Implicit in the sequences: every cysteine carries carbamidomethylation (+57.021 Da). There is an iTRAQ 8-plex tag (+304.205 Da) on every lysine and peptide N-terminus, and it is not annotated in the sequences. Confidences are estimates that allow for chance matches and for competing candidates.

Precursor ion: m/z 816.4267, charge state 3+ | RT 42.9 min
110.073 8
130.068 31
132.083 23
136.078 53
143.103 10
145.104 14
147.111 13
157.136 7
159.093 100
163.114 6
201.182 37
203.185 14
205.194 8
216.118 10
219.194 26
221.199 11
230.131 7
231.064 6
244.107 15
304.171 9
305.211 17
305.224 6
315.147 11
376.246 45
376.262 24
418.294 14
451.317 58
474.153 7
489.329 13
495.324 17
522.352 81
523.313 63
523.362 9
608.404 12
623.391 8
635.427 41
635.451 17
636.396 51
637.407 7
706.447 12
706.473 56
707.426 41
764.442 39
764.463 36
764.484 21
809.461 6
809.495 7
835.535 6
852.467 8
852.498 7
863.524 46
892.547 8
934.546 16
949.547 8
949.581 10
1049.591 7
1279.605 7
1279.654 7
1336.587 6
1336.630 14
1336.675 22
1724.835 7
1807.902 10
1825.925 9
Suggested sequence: AFIAGVADDNGYGWAIAK [good, 90%]
Elemental formula: C99[13C]14H171N27[15N]2O31; Share of listed intensity explained: 59%; Neutral mass: 2446.258 Da
Explained peaks:
ion	m/z
W immonium	159.093
y2	522.352
b2	523.313
y1	451.317
y4	706.473
Y immonium	136.078
b3	636.396
b6	863.524
b1	376.246
b4	707.426
y3	635.427
b5	764.463
a2	495.324
whole tag	305.211
b7	934.546
int. GW	244.107
a3	608.404
y6	949.581
y5	892.547
b14-NH3	1724.835
b8	1049.591
a6	835.535

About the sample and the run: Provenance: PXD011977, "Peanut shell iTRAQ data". The sample material stems from Arachis hypogaea. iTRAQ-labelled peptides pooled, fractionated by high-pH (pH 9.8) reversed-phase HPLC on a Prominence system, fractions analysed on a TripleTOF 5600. Conditions of this sample: run type: fraction series; material: shell; extract: high-pH reversed-phase peptide fraction; itraq channels: mixed treatment conditions. Enzyme: trypsin. Acquired on TripleTOF 5600.